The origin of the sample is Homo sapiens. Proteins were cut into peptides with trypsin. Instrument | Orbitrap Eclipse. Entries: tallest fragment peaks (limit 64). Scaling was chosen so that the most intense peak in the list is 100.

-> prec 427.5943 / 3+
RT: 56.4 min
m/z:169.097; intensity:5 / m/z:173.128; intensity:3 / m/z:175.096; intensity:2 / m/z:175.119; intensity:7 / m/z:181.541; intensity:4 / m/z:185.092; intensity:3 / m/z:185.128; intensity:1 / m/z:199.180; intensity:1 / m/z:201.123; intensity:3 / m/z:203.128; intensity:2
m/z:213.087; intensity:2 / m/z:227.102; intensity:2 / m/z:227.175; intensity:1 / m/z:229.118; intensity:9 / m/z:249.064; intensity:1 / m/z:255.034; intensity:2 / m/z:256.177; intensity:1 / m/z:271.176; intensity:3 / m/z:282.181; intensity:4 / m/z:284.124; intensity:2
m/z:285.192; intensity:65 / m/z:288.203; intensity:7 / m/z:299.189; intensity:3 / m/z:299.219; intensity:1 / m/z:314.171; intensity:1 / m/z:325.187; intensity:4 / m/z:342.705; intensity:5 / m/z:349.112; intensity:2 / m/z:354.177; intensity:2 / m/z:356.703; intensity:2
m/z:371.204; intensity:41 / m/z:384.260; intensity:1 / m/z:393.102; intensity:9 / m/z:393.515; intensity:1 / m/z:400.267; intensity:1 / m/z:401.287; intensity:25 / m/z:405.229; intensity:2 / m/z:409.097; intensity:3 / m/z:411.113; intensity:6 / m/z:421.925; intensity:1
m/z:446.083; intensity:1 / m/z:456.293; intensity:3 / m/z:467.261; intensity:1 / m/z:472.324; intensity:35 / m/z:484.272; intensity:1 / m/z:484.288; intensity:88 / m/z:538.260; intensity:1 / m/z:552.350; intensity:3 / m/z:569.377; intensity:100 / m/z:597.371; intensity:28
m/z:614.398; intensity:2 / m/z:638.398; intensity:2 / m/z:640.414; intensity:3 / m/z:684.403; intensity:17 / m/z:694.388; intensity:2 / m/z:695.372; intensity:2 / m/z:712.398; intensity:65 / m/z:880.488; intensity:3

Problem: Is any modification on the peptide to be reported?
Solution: No modifications to list.

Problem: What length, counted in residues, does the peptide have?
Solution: Peptide length = 11 residues.

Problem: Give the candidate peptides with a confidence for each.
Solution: RVDILDPALLR (0.99)

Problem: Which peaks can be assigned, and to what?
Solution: 569.377 y5 | 484.288 b4 | 285.192 y5^2+ | 712.398 b6 | 371.204 b3 | 472.324 y4 | 597.371 b5 | 401.287 y3 | 684.403 y6 | 229.118 int. DI | 288.203 y2 | 175.119 y1 | 342.705 y6^2+ | 169.097 int. PA | 282.181 int. PAL | 552.350 y5-17 | 201.123 int. DI-28 | 185.092 int. DP-28 | 456.293 a4 | 271.176 y2-17 | 880.488 b8 | 299.189 b5^2+ | 695.372 b6-17 | 694.388 b6-18 | 213.087 int. DP | 354.177 b3-17 | 284.124 int. DPA | 405.229 b7^2+ | 356.703 b6^2+ | 384.260 y3-17 | 256.177 b2 | 199.180 int. IL-28 | 467.261 b4-17 | 227.175 int. IL | 185.128 int. AL